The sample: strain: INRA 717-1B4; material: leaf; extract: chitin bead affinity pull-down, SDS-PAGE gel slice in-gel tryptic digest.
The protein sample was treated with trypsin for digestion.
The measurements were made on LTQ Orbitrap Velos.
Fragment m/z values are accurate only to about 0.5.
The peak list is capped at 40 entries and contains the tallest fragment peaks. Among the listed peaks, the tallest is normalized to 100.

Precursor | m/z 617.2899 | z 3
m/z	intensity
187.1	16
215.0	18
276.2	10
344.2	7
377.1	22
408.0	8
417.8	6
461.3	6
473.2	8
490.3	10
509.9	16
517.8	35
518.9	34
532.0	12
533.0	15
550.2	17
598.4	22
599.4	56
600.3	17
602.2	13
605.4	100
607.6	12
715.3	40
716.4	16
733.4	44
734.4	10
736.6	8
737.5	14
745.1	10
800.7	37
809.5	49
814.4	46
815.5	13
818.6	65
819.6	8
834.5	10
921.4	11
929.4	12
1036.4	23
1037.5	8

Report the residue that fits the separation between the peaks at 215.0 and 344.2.
The step is 129.2; glutamate (E) has residue mass 129.0 and matches it.

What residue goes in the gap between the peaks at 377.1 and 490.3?
The spacing comes out at 113.2. That corresponds to leucine or isoleucine (L/I), residue mass 113.1.

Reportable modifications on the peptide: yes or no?
No, there is none to report.

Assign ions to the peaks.
y(14)++	818.6
y(14)-H2O++	809.5
b(7)	814.4
y(6)	733.4
b(6)	715.3
y(9)	1036.4
y(3)	377.1
b(2)	215.0
b(10)-H2O++	550.2
y(9)-H2O++	509.9
a(2)	187.1
b(13)++	737.5
b(5)	602.2
b(7) isotope	815.5
b(8)	929.4
y(8)	921.4
y(2)	276.2
y(4)	490.3
y(7)	834.5
y(6) isotope	734.4
b(4) or y(4)-NH3	473.2
y(9) isotope	1037.5
b(7)++	408.0
b(3)	344.2
y(7)++	417.8
y(8)++	461.3

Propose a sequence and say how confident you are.
1) DVEEELVDSTDQLTEK | 99%

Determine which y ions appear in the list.
y2, y3, y4, y6, y7, y8, y9 and y14.

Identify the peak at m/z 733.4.
m/z 733.4: y(6), the last 6 residues (DQLTEK), charge 1+.

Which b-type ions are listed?
b2, b3, b5, b6, b7, b8 and b13.